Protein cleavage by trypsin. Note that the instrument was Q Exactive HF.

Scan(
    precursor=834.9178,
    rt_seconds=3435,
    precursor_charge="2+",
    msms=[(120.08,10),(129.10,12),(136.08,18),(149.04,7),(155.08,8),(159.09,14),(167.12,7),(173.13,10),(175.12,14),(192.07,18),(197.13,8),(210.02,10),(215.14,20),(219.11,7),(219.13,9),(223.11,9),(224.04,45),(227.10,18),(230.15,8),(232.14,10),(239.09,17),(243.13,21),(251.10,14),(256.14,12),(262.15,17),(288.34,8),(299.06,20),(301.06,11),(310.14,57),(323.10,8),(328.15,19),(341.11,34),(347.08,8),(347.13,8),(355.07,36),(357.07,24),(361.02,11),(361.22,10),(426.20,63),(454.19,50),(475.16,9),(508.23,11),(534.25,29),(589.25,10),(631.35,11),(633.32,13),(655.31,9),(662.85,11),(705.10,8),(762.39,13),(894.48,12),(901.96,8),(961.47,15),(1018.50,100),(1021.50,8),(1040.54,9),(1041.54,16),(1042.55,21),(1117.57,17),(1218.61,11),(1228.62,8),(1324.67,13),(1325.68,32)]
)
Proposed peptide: (pyro)-QLPETVGQAMQAAVSR (0.90)
PTMs: cyclisation to pyroglutamate on the N-terminus | Chemical formula: C70H117N21O24S | Theoretical neutral mass: 1667.8301 Da | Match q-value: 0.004 | Precursor neutral mass: 1667.821 Da | Order taken from the database: Q1-E4, Q8-A9, Q11-A13
Interpreted peaks: y1 175.12, y2 262.15, y3 361.22, y6 631.35, y7 762.39, y9 961.47, y10 1018.50, y11 1117.57, y12 1218.61, b5-H2O 534.25, b6-H2O 633.32, a2 197.13, internal PET-H2O 310.14, internal PET 328.15